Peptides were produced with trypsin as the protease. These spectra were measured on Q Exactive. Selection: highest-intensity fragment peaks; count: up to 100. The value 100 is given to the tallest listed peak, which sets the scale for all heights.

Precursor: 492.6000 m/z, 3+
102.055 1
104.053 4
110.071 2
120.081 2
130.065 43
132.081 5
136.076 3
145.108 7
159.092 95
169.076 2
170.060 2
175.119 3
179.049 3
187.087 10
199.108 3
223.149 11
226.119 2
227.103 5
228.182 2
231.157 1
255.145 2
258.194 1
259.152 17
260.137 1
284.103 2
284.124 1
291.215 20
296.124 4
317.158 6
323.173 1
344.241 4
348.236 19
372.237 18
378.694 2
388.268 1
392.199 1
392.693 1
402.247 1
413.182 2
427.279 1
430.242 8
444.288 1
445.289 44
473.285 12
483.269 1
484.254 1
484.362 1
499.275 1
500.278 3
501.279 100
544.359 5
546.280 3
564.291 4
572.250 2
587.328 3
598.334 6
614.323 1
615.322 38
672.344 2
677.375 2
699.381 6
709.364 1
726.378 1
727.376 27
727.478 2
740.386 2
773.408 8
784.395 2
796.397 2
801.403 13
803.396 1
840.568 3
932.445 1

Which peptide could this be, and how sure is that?
[+144.1021]-GDLANWMVPGK[+144.1021]
ID confidence: 99%

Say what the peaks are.
291.22,y1 +K[+144.1021]
348.24,y2 +G
445.29,y3 +P
223.15,y3^2+
544.36,y4 +V
317.16,b2 +[+144.1021]-GD
430.24,b3 +L
501.28,b4 +A
615.32,b5 +N
801.40,b6 +W
932.45,b7 +M
427.28,y3-H2O
483.27,b4-H2O
402.25,a3
473.29,a4
587.33,a5
773.41,a6
104.05,imm M
159.09,imm W
145.11,tag ion

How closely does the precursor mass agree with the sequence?
Since the calculated m/z is 492.6021, the error works out to -4.4 ppm.

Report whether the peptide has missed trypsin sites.
Count: 0.